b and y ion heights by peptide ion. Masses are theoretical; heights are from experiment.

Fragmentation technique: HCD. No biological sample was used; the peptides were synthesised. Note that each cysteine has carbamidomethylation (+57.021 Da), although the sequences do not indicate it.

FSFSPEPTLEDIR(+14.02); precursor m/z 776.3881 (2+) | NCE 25
- [235.108,18] (b2)
- [302.219,15] (y2)
- [382.176,8] (b3)
- [417.246,2] (y3)
- [429.240,8] (y7++)
- [469.208,22] (b4)
- [542.288,41] (y9++)
- [546.288,3] (y4)
- [585.804,23] (y10++)
- [659.338,7] (y11++)
- [695.304,6] (b6)
- [857.473,41] (y7)
- [986.515,6] (y8)
- [1083.568,100] (y9)
- [1170.600,20] (y10)
- [1250.558,3] (b11)
- [1317.668,5] (y11)

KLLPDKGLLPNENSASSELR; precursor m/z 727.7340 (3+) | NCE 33
- [175.119,50] (y1)
- [242.186,27] (b2)
- [288.203,73] (y2)
- [355.270,81] (b3)
- [417.246,10] (y3)
- [433.279,6] (b8++)
- [452.323,2] (b4)
- [489.821,4] (b9++)
- [504.278,29] (y4)
- [538.347,2] (b10++)
- [567.350,10] (b5)
- [591.310,83] (y5)
- [595.369,4] (b11++)
- [602.284,69] (y11++)
- [658.826,6] (y12++)
- [659.890,4] (b12++)
- [662.347,75] (y6)
- [695.445,8] (b6)
- [749.379,81] (y7)
- [752.466,8] (b7)
- [807.926,8] (y15++)
- [863.422,77] (y8)
- [865.551,21] (b8)
- [913.966,23] (y17++)
- [970.508,8] (y18++)
- [978.635,50] (b9)
- [992.464,40] (y9)
- [1027.050,4] (y19++)
- [1106.507,31] (y10)
- [1203.560,100] (y11)
- [1316.644,8] (y12)

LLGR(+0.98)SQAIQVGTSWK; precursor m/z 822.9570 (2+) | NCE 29
- [147.113,8] (y1)
- [227.175,25] (b2)
- [284.197,6] (b3)
- [420.224,5] (y3)
- [441.282,4] (b4)
- [521.272,6] (y4)
- [578.293,47] (y5)
- [677.362,28] (y6)
- [805.420,54] (y7)
- [918.504,38] (y8)
- [989.541,37] (y9)
- [1117.600,26] (y10)
- [1204.632,100] (y11)
- [1418.739,14] (y13)

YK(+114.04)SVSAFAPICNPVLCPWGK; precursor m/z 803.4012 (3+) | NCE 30
- [136.074,7] (immonium Y)
- [147.113,5] (y1)
- [204.134,17] (y2)
- [375.693,3] (b6++)
- [390.214,9] (y3)
- [406.208,8] (b2)
- [449.227,9] (b7++)
- [478.755,23] (y8++)
- [484.745,12] (b8++)
- [487.266,77] (y4)
- [493.241,4] (b3)
- [533.272,14] (b9++)
- [535.776,3] (y9++)
- [589.814,2] (b10++)
- [592.309,5] (b4)
- [615.792,5] (y10++)
- [647.297,43] (y5)
- [672.334,1] (y11++)
- [679.341,6] (b5)
- [720.860,50] (y12++)
- [726.851,2] (b12++)
- [750.378,39] (b6)
- [756.379,7] (y13++)
- [760.381,43] (y6)
- [775.377,2] (b13++)
- [859.449,14] (y7)
- [881.453,2] (b15++)
- [897.446,30] (b7)
- [956.502,100] (y8)
- [968.484,93] (b8)
- [1065.536,2] (b9)
- [1070.545,36] (y9)
- [1178.620,11] (b10)
- [1230.576,32] (y10)
- [1338.651,3] (b11)
- [1343.660,4] (y11)
- [1440.713,14] (y12)
- [1452.694,3] (b12)

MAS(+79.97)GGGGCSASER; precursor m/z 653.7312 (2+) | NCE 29
- [175.119,28] (y1)
- [203.085,42] (b2)
- [391.194,47] (y3)
- [462.231,33] (y4)
- [549.263,70] (y5)
- [709.293,32] (y6)
- [766.315,59] (y7)
- [823.336,100] (y8)
- [880.358,63] (y9)
- [937.379,47] (y10)
- [1104.378,37] (y11)

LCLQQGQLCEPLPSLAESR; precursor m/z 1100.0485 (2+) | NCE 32
- [175.119,6] (y1)
- [262.151,22] (y2)
- [274.122,50] (b2)
- [387.206,18] (b3)
- [391.194,12] (y3)
- [462.231,21] (y4)
- [515.265,11] (b4)
- [575.315,9] (y5)
- [643.323,9] (b5)
- [662.347,7] (y6)
- [700.345,6] (b6)
- [759.400,100] (y7)
- [828.403,9] (b7)
- [872.484,5] (y8)
- [941.487,6] (b8)
- [969.536,80] (y9)
- [1098.579,22] (y10)
- [1230.561,2] (b10)
- [1258.610,43] (y11)
- [1371.694,29] (y12)
- [1499.752,7] (y13)
- [1556.774,32] (y14)
- [1684.832,10] (y15)
- [1812.891,2] (y16)
- [1925.975,1] (y17)

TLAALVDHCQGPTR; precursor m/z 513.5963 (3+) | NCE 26
- [215.139,16] (b2)
- [286.176,4] (b3)
- [357.213,1] (b4)
- [428.198,3] (y7++)
- [430.241,2] (y4)
- [485.712,4] (y8++)
- [535.246,9] (y9++)
- [558.299,2] (y5)
- [591.788,12] (y10++)
- [627.306,20] (y11++)
- [662.825,100] (y12++)
- [718.330,3] (y6)
- [719.367,4] (y13++)
- [855.389,2] (y7)
- [970.416,5] (y8)
- [1069.484,1] (y9)

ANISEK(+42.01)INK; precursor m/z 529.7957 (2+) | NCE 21
- [147.113,8] (y1)
- [186.087,62] (b2)
- [261.156,14] (y2)
- [299.171,26] (b3)
- [374.240,5] (y3)
- [386.203,6] (b4)
- [437.256,19] (y7++)
- [494.277,6] (y8++)
- [544.345,7] (y4)
- [673.388,21] (y5)
- [685.352,6] (b6)
- [760.420,100] (y6)
- [798.436,9] (b7)
- [873.504,42] (y7)
- [912.479,3] (b8)

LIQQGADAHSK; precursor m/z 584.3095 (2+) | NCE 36
- [147.113,23] (y1)
- [227.175,43] (b2)
- [234.145,42] (y2)
- [343.167,5] (y7++)
- [355.234,7] (b3)
- [371.204,43] (y3)
- [442.241,49] (y4)
- [557.268,34] (y5)
- [628.305,20] (y6)
- [685.326,100] (y7)
- [813.385,25] (y8)
- [941.444,8] (y9)

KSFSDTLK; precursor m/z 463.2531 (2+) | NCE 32
- [147.113,35] (y1)
- [216.134,4] (b2)
- [260.197,11] (y2)
- [361.245,17] (y3)
- [476.271,5] (y4)
- [563.304,15] (y5)
- [565.262,8] (b5)
- [666.309,8] (b6)
- [710.372,33] (y6)
- [779.393,15] (b7)
- [797.404,100] (y7)

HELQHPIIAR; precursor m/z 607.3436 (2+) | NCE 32
- [175.119,14] (y1)
- [246.156,7] (y2)
- [267.109,86] (b2)
- [353.722,7] (y6++)
- [359.240,6] (y3)
- [380.193,19] (b3)
- [428.227,3] (b7++)
- [472.324,3] (y4)
- [474.293,6] (y8++)
- [484.769,2] (b8++)
- [508.251,23] (b4)
- [538.814,17] (y9++)
- [569.377,95] (y5)
- [645.310,20] (b5)
- [706.436,58] (y6)
- [834.494,42] (y7)
- [855.447,3] (b7)
- [947.578,100] (y8)
- [968.531,2] (b8)
- [1039.568,3] (b9)
- [1076.621,39] (y9)